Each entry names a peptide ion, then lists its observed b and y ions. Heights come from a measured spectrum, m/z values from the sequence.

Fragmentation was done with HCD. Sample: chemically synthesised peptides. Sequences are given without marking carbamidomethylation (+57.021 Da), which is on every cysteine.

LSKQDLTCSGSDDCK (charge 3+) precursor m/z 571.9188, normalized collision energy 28
928.3135 / 545 y8
800.8325 / 490 y14++
786.4356 / 231 b7
768.2828 / 1000 y7
757.3165 / 406 y13++
685.3879 / 240 b6
681.2509 / 615 y6
624.2294 / 212 y5
464.6604 / 321 y8++
393.7214 / 187 b7++
384.6451 / 79 y7++
307.1435 / 275 y2
201.1234 / 122 b2
147.1128 / 131 y1

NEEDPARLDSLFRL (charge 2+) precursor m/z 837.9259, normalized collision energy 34
1387.6488 / 14 b12
1240.5804 / 23 b11
1127.4963 / 14 b10
1040.4644 / 89 b9
925.4374 / 3 b8
863.4985 / 34 y7
812.3533 / 13 b7
780.9045 / 7 y13++
772.3786 / 36 b13++
750.4145 / 32 y6
716.3832 / 50 y12++
651.8619 / 43 y11++
635.3875 / 167 y5
594.3484 / 1000 y10++
564.2518 / 6 b10++
548.3555 / 7 y4
510.3035 / 6 y8++
488.1623 / 14 b4
435.2714 / 10 y3
373.1354 / 15 b3
288.2030 / 10 y2
244.0928 / 50 b2
132.1019 / 3 y1

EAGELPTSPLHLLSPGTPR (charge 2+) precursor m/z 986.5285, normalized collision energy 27
1585.9060 / 66 y15
1472.8220 / 806 y14
1445.7634 / 133 b14
1375.7692 / 100 y13
1358.7314 / 149 b13
1274.7216 / 125 y12
1245.6473 / 73 b12
1187.6896 / 481 y11
1132.5634 / 101 b11
922.0073 / 107 y18++
886.4887 / 118 y17++
840.4938 / 185 y8
793.4567 / 372 y15++
785.3676 / 104 b8
736.9146 / 1000 y14++
727.4097 / 188 y7
698.3356 / 34 b7
637.8644 / 51 y12++
614.3256 / 336 y6
597.2878 / 40 b6
594.3484 / 66 y11++
527.2936 / 423 y5
500.2351 / 221 b5
387.1510 / 281 b4
272.1717 / 129 y2
258.1085 / 64 b3
175.1190 / 52 y1

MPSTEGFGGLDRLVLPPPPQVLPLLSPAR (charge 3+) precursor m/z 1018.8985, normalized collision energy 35
1670.8571 / 23 b16
1594.9679 / 34 y15
1573.8043 / 338 b15
1481.8839 / 314 y14
1462.3239 / 33 y28++
1460.7202 / 120 b14
1384.8311 / 472 y13
1370.2815 / 43 y26++
1319.7576 / 141 y25++
1287.7783 / 700 y12
1255.2363 / 189 y24++
1226.7256 / 40 y23++
1190.7256 / 562 y11
1153.1914 / 104 y22++
1124.6807 / 34 y21++
1093.6729 / 73 y10
1045.5406 / 20 b20++
982.1144 / 50 y18++
965.6143 / 143 y9
932.9849 / 32 b18++
884.4586 / 139 b17++
866.5458 / 228 y8
835.9322 / 122 b16++
787.4058 / 176 b15++
753.4617 / 626 y7
750.3127 / 24 b7
741.4456 / 686 y14++
730.8638 / 204 b14++
692.9192 / 530 y13++
681.3295 / 236 b13++
656.4090 / 35 y6
644.3928 / 1000 y12++
624.7875 / 145 b12++
603.2443 / 13 b6
595.8664 / 118 y11++
546.2228 / 61 b5
543.3250 / 57 y5
430.2408 / 72 y4
417.1802 / 55 b4
377.2345 / 39 y7++
343.2088 / 67 y3
316.1326 / 136 b3
229.1005 / 81 b2
175.1190 / 92 y1

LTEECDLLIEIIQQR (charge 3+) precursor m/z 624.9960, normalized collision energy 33
1216.5765 / 39 b10
1125.6990 / 23 y9
1087.5339 / 38 b9
1012.6149 / 60 y8
974.4500 / 235 b8
899.5309 / 438 y7
861.3658 / 361 b7
786.4468 / 1000 y6
748.2818 / 292 b6
657.4042 / 740 y5
633.2549 / 34 b5
544.3202 / 833 y4
473.2242 / 37 b4
431.2361 / 546 y3
329.2057 / 19 y5++
303.1775 / 204 y2
272.6637 / 71 y4++
215.1390 / 225 b2
175.1190 / 177 y1

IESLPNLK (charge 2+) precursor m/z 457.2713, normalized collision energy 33
800.4512 / 357 y7
671.4086 / 724 y6
654.3457 / 19 b6
584.3766 / 67 y5
471.2926 / 1000 y4
374.2398 / 46 y3
330.1660 / 90 b3
260.1969 / 85 y2
243.1339 / 445 b2
236.1499 / 9 y4++
147.1128 / 121 y1

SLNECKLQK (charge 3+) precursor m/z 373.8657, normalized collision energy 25
805.4236 / 63 y6
676.3810 / 188 y5
516.7789 / 157 y8++
460.2369 / 1000 y7++
403.2155 / 62 y6++
388.2554 / 138 y3
338.6942 / 61 y5++
315.1663 / 21 b3
275.1714 / 61 y2
201.1234 / 309 b2
147.1128 / 621 y1

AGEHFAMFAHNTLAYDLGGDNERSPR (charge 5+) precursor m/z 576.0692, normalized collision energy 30
1099.4778 / 16 b10
962.4189 / 37 b9
891.3818 / 21 b8
888.8936 / 102 b16++
832.4053 / 13 y15++
831.3801 / 27 b15++
749.8484 / 234 b14++
744.3134 / 25 b7
725.3395 / 42 y13++
714.3299 / 132 b13++
689.8209 / 103 y12++
657.7878 / 273 b12++
613.2729 / 40 b6
608.2892 / 403 y11++
607.2640 / 126 b11++
550.7758 / 456 y10++
550.2426 / 46 b10++
542.2358 / 49 b5
515.3049 / 5 y4
494.2338 / 1000 y9++
465.7230 / 98 y8++
437.2123 / 13 y7++
395.1674 / 41 b4
379.6988 / 121 y6++
367.5196 / 18 y10+++
359.2037 / 25 y3
272.1717 / 20 y2
258.1561 / 24 y4++
175.1190 / 22 y1
129.0659 / 3 b2

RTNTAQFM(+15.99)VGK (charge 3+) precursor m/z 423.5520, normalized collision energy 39
725.3651 / 56 y6
672.3423 / 126 b6
597.3065 / 135 y5
544.2838 / 231 b5
473.2467 / 1000 b4
450.2381 / 122 y4
372.1990 / 684 b3
303.2027 / 340 y3
258.1561 / 251 b2
237.1270 / 22 b4++
204.1343 / 503 y2
147.1128 / 314 y1

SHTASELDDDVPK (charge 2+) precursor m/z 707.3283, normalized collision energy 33
1189.5583 / 228 y11
1170.4910 / 109 b11
1088.5106 / 154 y10
1071.4225 / 163 b10
1017.4735 / 97 y9
956.3956 / 25 b9
930.4415 / 28 y8
841.3687 / 43 b8
801.3989 / 36 y7
726.3417 / 44 b7
688.3148 / 35 y6
663.8123 / 26 y12++
613.2576 / 60 b6
573.2878 / 51 y5
536.2149 / 8 b10++
484.2150 / 30 b5
478.7014 / 6 b9++
458.2609 / 63 y4
421.1880 / 12 b8++
401.2031 / 8 y7++
397.1830 / 55 b4
343.2340 / 108 y3
326.1459 / 222 b3
244.1656 / 823 y2
225.0982 / 1000 b2
147.1128 / 109 y1

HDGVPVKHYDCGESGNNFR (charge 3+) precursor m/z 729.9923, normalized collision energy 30
1455.5706 / 169 y12
1318.5117 / 338 y11
1155.4484 / 302 y10
1040.4214 / 319 y9
1025.9554 / 522 y18++
968.4420 / 381 y17++
939.9312 / 68 y16++
890.3970 / 1000 y15++
880.3907 / 181 y8
841.8706 / 50 y14++
792.3364 / 218 y13++
728.2889 / 437 y12++
694.3267 / 170 y6
574.7778 / 94 b10++
517.2643 / 65 b9++
435.7327 / 58 b8++
409.1830 / 411 b4
310.1146 / 55 b3
253.0931 / 478 b2

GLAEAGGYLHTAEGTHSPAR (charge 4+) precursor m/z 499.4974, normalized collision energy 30
1026.4963 / 90 y10
925.4486 / 96 y9
812.8950 / 460 y16++
777.3764 / 272 y15++
748.8657 / 163 y14++
725.3689 / 67 y7
720.3549 / 88 y13++
668.3475 / 62 y6
638.8233 / 214 y12++
608.9590 / 158 y18+++
585.2799 / 166 y17+++
582.2812 / 455 y11++
567.2997 / 134 y5
542.2657 / 1000 y16+++
518.5867 / 636 y15+++
513.7518 / 245 y10++
499.5795 / 505 y14+++
485.2431 / 59 b10++
463.2279 / 61 y9++
430.2408 / 332 y4
388.5233 / 125 y11+++
371.1925 / 73 b4
363.1881 / 134 y7++
343.2088 / 262 y3
284.1535 / 121 y5++
242.1499 / 274 b3
175.1190 / 172 y1
171.1128 / 797 b2

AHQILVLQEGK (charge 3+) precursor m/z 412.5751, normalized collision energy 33
786.4720 / 5 y7
775.4825 / 4 b7
673.3879 / 180 y6
662.3984 / 97 b6
574.3195 / 440 y5
563.3300 / 355 b5
461.2354 / 212 y4
450.2459 / 817 b4
337.1619 / 1000 b3
333.1768 / 278 y3
287.6634 / 35 y5++
282.1686 / 12 b5++
231.1214 / 4 y4++
209.1033 / 425 b2
204.1343 / 277 y2
147.1128 / 106 y1